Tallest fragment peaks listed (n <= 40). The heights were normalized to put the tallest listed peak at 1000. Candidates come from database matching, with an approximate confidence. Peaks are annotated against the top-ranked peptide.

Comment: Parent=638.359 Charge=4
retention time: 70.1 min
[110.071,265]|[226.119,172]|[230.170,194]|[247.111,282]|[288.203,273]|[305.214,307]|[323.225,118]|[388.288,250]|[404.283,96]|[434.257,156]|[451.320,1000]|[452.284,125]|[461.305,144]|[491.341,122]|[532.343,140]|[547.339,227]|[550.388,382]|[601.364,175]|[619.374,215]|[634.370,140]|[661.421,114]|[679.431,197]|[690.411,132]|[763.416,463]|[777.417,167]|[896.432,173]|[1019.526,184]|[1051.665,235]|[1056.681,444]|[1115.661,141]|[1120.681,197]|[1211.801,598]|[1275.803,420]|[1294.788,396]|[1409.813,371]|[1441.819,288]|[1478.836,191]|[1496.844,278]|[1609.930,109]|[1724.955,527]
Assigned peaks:
y(1) +K[+304.2071]	451.32
y(2) +V	550.39
y(3) +E	679.43
b(1) +[+304.2071]-E	434.26
b(2) +L	547.34
b(3) +S	634.37
b(4) +E	763.42
b(6) +VK[+304.2071]	1294.79
b(7) +D	1409.81
b(8) +S	1496.84
b(9) +L	1609.93
b(10) +D	1724.96
y(3)-H2O	661.42
b(8)-H2O	1478.84
tag ion	305.21
Candidate: [+304.2071]-ELSEVK[+304.2071]DSLDM[+15.9949]EVK[+304.2071], probability 99%
PTMs: a TMTpro tag on the N-terminus, a TMTpro tag on K6, oxidation on M11 and a TMTpro tag on K14 | Molecular formula: C92[13C]21H191N19[15N]6O37S | Calculated monoisotopic mass: 2549.4080 Da | Intensity explained: 47% | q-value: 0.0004 | Protein match: Endophilin-A1 (Sh3gl2, O35179) | Position in protein: 123-136 | Organism: Rattus norvegicus | Measured neutral mass: 2549.407 Da

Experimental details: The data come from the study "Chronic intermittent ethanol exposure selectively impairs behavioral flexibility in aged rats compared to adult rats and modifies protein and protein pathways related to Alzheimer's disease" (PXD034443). The material is from Rattus norvegicus. Recorded for this sample: material: hippocampus; time: young adult (8 weeks old at start); tmt mix: ethanol gavage and water gavage rats; fraction: 22. Peptides were produced with trypsin as the protease. For these measurements the instrument was Q Exactive HF.